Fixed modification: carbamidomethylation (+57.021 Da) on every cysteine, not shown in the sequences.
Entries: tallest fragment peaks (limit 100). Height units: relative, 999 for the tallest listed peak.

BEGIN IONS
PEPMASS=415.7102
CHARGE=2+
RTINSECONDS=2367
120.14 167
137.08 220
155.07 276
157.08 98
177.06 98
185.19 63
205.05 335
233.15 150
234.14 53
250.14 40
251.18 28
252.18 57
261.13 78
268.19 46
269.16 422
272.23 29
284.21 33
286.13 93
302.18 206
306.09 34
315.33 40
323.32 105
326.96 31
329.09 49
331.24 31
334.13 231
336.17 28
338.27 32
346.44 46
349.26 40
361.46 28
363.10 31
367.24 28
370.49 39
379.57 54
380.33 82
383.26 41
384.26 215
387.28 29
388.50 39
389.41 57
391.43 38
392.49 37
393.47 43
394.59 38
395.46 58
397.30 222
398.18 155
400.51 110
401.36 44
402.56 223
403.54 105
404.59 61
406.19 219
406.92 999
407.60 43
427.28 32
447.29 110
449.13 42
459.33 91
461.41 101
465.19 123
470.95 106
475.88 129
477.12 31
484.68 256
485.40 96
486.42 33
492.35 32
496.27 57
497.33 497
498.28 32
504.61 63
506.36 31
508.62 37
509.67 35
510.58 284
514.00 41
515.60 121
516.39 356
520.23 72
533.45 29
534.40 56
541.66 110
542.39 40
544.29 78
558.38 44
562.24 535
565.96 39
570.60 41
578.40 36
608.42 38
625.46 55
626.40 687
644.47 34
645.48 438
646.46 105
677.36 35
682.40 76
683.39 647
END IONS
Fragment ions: 155.07 y1, 269.16 y2, 384.26 y3, 497.33 y4, 626.40 y5, 683.39 y6, 205.05 b2, 334.13 b3, 447.29 b4, 562.24 b5, 137.08 y1-H2O, 544.29 b5-H2O, 177.06 a2, 306.09 a3, 406.92 prec-H2O(2+), 498.28 y4 13C
Top candidate: FGELDNK(+8)
How sure: very strong, 99%
Other contenders: -
Mods: a heavy SILAC label on K7
Molecular formula: C30[13C]6H55N7[15N]2O13
Calculated monoisotopic mass: 829.4061 Da
Precursor mass error: -0.3 ppm
Taxon: Staphylococcus aureus
Residues the ladder does not order: none

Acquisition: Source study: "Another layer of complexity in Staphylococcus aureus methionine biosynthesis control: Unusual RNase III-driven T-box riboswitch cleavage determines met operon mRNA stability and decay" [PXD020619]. The sample material stems from Staphylococcus aureus subsp. aureus str. Newman. The peptides result from digestion with trypsin. Fragmentation was done with CID. Fragment masses are of low resolution, good to about 0.5 m/z.